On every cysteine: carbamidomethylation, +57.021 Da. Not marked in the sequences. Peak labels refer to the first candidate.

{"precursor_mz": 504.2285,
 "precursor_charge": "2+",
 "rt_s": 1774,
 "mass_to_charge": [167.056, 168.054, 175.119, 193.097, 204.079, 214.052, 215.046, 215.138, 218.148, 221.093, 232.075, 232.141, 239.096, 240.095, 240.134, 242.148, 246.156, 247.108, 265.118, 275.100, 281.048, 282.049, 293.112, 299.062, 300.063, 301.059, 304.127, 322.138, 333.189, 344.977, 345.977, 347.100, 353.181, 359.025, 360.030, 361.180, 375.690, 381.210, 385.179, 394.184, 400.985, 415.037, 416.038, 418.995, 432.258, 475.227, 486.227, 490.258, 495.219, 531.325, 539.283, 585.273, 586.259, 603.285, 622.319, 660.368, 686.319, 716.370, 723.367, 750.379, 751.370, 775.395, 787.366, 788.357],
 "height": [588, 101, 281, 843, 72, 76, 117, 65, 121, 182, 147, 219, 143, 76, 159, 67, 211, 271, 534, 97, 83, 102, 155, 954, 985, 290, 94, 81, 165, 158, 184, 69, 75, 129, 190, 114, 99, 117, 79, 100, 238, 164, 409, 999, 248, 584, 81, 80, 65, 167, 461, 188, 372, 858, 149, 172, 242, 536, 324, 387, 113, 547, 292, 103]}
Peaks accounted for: 218.15 y2 +AK; 381.21 y3 +Y; 539.28 y5 +GT; 686.32 y6 +M(ox); 787.37 y7 +T; 394.18 y7(2+); 221.09 b2 +GY; 322.14 b3 +T; 622.32 y6-CH4SO; 723.37 y7-CH4SO; 385.18 y7-H2O(2+); 304.13 b3-H2O; 193.10 a2; 495.22 precursor-H2O(2+)
Proposed sequence: GYTM(ox)GTYAK
Chance of being right: 99%
PTMs: oxidation on M4
Theoretical neutral mass: 1006.4430 Da
Explained intensity: 19%
Bond coverage: 5 of 8
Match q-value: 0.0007
From protein: Outer membrane protein c (oprC, O66812)
Measured neutral mass: 1006.442 Da
Probable second peptide in the scan: ACDEVVGTR (2+), giving 175.12 y1; 232.08 b2; 333.19 y3; 347.10 b3; 432.26 y4; 531.33 y5; 660.37 y6; 775.40 y7

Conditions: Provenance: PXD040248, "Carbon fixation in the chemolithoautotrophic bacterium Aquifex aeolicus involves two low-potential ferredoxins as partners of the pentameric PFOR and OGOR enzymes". In terms of species, the sample is from Aquifex aeolicus. Experimental condition: strain: VF5; material: cells; medium: SME mineral medium with thiosulfate under H2/CO2; time: late exponential phase; extract: total protein extract (5% SDS), S-Trap digestion. Protease used: trypsin. Mass spectrometer Q Exactive, fragmentation HCD.